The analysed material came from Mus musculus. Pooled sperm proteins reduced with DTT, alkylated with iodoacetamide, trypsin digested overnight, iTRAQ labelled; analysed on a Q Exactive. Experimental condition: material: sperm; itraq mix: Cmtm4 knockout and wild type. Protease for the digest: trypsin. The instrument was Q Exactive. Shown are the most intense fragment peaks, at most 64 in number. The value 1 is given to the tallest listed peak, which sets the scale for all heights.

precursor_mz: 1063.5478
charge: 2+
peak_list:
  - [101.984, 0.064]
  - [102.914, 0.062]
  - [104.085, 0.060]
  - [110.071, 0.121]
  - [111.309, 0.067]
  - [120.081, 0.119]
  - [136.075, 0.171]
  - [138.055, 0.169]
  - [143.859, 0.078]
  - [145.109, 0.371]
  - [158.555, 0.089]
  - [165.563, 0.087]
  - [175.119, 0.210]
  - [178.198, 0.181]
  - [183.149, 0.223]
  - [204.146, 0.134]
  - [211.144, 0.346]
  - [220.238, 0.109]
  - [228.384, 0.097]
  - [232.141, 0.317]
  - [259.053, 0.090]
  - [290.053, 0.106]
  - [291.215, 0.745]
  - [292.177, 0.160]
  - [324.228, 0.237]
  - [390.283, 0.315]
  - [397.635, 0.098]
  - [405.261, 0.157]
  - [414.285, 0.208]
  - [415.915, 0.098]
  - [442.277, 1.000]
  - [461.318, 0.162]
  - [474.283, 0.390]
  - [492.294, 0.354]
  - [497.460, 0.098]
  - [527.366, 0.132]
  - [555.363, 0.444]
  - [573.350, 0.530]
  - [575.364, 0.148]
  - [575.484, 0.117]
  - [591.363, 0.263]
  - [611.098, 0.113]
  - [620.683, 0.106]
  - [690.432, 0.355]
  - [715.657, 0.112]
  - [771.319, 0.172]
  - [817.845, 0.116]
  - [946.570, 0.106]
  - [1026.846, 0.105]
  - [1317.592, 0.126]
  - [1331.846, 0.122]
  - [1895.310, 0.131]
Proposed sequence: (itraq4)-SPLIIFSDC(cam)NMENAVK(itraq4) (fairly confident, 90%)
Modified residues: an iTRAQ 4-plex tag on the N-terminus, carbamidomethylation on C9 and an iTRAQ 4-plex tag on K16; Elemental formula: C87[13C]6H152N22[15N]2O28S2; Precursor error: +0.9 ppm; Matched intensity: 41%; Bonds covered: 7 of 15; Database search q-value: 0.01; Protein match: 4-trimethylaminobutyraldehyde dehydrogenase (Aldh9a1, Q9JLJ2); Protein positions: 259-274; Organism: Mus musculus; Precursor neutral mass: 2125.081 Da; Order not fixed by the main ion series: P2-L3, I5-E12
Fragment ions: immonium F (120.08), tag ion (145.11), a1 (204.15), b1 (232.14), y1 (291.22), internal-PLI (324.23), y2 (390.28), a3 (414.29), b3 (442.28), y3 (461.32), a4 (527.37), b4 (555.36), y4 (575.36)